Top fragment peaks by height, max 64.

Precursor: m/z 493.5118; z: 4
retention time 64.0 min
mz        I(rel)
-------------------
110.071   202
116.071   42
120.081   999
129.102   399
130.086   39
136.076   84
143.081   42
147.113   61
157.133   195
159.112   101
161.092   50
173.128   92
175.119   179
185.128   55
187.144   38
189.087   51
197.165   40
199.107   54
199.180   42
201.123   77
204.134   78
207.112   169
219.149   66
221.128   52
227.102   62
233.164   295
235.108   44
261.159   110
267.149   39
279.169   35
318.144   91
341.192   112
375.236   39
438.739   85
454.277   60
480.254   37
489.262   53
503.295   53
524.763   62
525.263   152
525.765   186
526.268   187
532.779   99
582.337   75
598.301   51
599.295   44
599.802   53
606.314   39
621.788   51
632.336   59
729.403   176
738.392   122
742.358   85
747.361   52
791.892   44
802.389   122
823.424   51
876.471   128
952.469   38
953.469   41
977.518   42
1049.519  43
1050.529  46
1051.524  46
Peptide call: KLFVGALKDDHDEQSIR - very strong, 99%
Calculated mass: 1970.0221 Da
Mass error: -2.0 ppm
Explained intensity: 28%
Backbone bonds with an ion: 8 of 16
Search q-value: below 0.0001
Neutral mass: 1970.018 Da
Order not shown by the fragments: K1-F3, G5-L7, K8-H11, S15-I16
What each peak is: 110.071 imm. H; 120.081 imm. F; 175.119 y1; 375.236 y3; 489.262 p-17^4; 503.295 y4; 621.788 y10^2; 632.336 y5; 742.358 y13^2; 747.361 y6; 791.892 y14^2

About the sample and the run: Source species: Drosophila melanogaster. The protein sample was treated with trypsin for digestion. Instrument used: Q Exactive. Fragmentation used: HCD.